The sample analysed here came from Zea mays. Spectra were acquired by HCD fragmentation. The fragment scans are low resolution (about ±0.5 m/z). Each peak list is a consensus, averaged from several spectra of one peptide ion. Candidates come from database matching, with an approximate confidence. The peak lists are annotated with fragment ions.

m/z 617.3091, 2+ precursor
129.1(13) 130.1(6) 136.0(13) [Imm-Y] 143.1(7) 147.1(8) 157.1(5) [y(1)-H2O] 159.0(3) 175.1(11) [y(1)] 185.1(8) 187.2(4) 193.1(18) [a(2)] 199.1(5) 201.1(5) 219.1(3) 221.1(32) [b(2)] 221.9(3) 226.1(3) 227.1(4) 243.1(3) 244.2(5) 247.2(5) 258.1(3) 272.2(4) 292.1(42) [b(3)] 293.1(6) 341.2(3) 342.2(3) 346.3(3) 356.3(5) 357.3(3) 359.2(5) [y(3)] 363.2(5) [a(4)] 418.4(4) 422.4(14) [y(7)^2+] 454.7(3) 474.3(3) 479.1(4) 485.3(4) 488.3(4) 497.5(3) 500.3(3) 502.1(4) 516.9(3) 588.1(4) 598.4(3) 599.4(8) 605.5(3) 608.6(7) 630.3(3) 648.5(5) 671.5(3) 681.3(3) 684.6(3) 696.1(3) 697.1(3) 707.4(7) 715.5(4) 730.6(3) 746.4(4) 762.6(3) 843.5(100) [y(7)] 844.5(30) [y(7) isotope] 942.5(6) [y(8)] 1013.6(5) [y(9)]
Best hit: GYAVPEEELAR (0.99)
Formula: C54H84N14O19
Intensity explained: 57%
Backbone bonds with an ion: 5 of 10
Order taken from the database: G1-Y2, P5-E8, L9-A10